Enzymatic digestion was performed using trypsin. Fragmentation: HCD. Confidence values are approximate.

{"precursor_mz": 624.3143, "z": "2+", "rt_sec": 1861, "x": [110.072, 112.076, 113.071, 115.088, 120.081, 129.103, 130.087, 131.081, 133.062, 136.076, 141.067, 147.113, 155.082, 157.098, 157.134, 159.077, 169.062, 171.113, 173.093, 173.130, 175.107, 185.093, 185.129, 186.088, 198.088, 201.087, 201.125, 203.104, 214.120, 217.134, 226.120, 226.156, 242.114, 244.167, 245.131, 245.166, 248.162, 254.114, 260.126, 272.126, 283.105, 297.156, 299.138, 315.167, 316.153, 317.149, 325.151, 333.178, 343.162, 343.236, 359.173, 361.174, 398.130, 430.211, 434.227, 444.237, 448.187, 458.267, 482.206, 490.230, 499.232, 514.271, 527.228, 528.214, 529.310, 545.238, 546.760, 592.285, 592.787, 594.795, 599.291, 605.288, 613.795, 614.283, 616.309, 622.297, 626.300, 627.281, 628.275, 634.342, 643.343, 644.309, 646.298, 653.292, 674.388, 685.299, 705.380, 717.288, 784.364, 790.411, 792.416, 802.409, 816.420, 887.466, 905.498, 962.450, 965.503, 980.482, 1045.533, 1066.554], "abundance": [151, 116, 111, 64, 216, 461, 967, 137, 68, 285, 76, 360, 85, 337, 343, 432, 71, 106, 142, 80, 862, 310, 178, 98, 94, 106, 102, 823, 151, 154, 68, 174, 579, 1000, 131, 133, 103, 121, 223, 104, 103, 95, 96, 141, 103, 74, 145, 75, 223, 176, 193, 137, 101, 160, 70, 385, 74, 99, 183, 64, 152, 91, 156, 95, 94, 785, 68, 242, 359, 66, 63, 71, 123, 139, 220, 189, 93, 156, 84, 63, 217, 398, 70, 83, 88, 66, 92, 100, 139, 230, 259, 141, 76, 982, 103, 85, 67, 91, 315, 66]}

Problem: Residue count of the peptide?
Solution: A total of 12 residues.

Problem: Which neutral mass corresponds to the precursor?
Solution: Multiplying (m/z − 1.00728) by 2 gives a neutral mass of 1246.614 Da.

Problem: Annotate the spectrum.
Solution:
147.113	y1 +K
244.167	y2 +P
343.236	y3 +V
458.267	y4 +D
643.343	y6 +NA
790.411	y7 +F
887.466	y8 +P
444.237	y8(2+)
1045.533	y10 +GT
203.104	b2 +TT
260.126	b3 +G
361.174	b4 +T
605.288	b6 +PF
129.103	y1-18
130.087	y1-17
226.156	y2-18
514.271	y10-18(2+)
185.093	b2-18
242.114	b3-18
343.162	b4-18
175.107	a2
333.178	a4
131.081	int. TG-28
141.067	int. TG-18
159.077	int. TG
186.088	int. NA
217.134	int. PF-28
245.131	int. PF
359.173	int. PFN
430.211	int. PFNA
448.187	int. FNAD
545.238	int. PFNAD
644.309	int. PFNADV
120.081	Imm-F

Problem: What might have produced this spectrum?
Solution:
1) TTGTPFNADVPK	99%
Another precursor seems to contribute: EAAALSASIADTK (2+, m/z 624.33): b2 201.087, y2 248.162, b3 272.126, y4 434.227, y6 634.342, y7 705.380, y8 792.416, y9 905.498